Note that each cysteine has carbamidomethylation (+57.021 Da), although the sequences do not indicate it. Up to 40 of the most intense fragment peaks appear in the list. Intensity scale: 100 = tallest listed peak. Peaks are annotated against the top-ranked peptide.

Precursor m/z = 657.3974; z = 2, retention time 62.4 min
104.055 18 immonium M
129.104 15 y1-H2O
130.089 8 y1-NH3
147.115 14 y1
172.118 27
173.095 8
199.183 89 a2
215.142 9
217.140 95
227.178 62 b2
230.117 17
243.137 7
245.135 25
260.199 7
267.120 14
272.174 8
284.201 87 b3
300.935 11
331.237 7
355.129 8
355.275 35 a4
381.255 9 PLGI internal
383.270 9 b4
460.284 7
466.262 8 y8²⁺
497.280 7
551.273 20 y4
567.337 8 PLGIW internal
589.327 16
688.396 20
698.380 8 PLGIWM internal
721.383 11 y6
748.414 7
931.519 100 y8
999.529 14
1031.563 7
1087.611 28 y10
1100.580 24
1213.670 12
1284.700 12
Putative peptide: IIGVPLGIWMSK (99%)
Modifications: none | Calculated monoisotopic mass: 1312.7577 Da | Matched intensity: 59% | Backbone bonds with an ion: 6 of 11 | Taxon: Carnobacterium maltaromaticum | Neutral mass: 1312.780 Da | Termini: one end was not made by the enzyme

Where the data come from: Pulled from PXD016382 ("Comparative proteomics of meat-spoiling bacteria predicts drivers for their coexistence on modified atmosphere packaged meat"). Sample details: material: bacterial cells; medium: meat simulation medium; time: exponential growth phase. The peptides result from digestion with trypsin. These are HCD spectra acquired on Q Exactive HF-X.